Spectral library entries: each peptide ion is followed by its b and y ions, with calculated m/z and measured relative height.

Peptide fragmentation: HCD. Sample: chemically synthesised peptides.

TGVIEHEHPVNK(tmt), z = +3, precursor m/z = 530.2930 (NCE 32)
666.367  100.0 (y9^2+)
686.440  81.0 (y4)
490.319  56.0 (y2)
609.825  55.0 (y8^2+)
343.724  45.0 (y4^2+)
545.304  43.0 (y7^2+)
258.145  37.0 (b3)
159.076  30.0 (b2)
903.432  20.0 (b8)
715.901  19.0 (y10^2+)
589.387  17.0 (y3)
376.276  13.0 (y1)
476.774  12.0 (y6^2+)
744.412  12.0 (y11^2+)
823.499  11.0 (y5)
412.253  10.0 (y5^2+)
766.373  10.0 (b7)

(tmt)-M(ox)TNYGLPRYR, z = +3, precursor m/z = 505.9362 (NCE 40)
519.778  100.0 (y8^2+)
175.119  46.4 (y1)
570.301  37.7 (y9^2+)
591.336  29.0 (y4)
296.172  24.6 (y4^2+)
338.182  18.8 (y2)
592.296  15.9 (b3)
761.442  14.5 (y6)
462.756  11.6 (y7^2+)
381.224  8.7 (y6^2+)
812.381  7.2 (b5)
377.206  5.8 (b1)
478.253  5.8 (b2)
352.714  4.3 (y5^2+)
924.505  4.3 (y7)
1022.518  4.3 (b7)
589.813  2.9 (b8^2+)
755.360  2.9 (b4)
1038.548  2.9 (y8)
1139.596  2.9 (y9)
494.283  1.4 (y3)

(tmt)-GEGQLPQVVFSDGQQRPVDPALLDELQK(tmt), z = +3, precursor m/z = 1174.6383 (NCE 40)
601.314  100.0 (b4)
714.398  57.0 (b5)
1255.746  43.0 (y9)
376.276  31.0 (y1)
746.461  23.0 (y4)
416.234  19.0 (b2)
939.510  19.0 (b7)
504.334  18.0 (y2)
473.256  16.0 (b3)
617.418  14.0 (y3)
1134.084  14.0 (b19^2+)
1038.578  12.0 (b8)
861.488  10.0 (y5)
1018.570  9.0 (y16^2+)
287.192  8.0 (b1)
974.572  8.0 (y6)
1137.646  8.0 (b9)
1486.774  6.0 (b12)
1087.656  5.0 (y7)
1566.894  4.0 (y12)
978.510  3.0 (b16^2+)
1242.668  3.0 (y20^2+)
1284.715  3.0 (b10)
1371.747  3.0 (b11)
1404.758  3.0 (y23^2+)
811.451  2.0 (b6)
1158.693  2.0 (y8)
1370.773  2.0 (y10)
1076.571  1.0 (b18^2+)
1119.600  1.0 (y18^2+)
1193.134  1.0 (y19^2+)
1388.727  1.0 (b24^2+)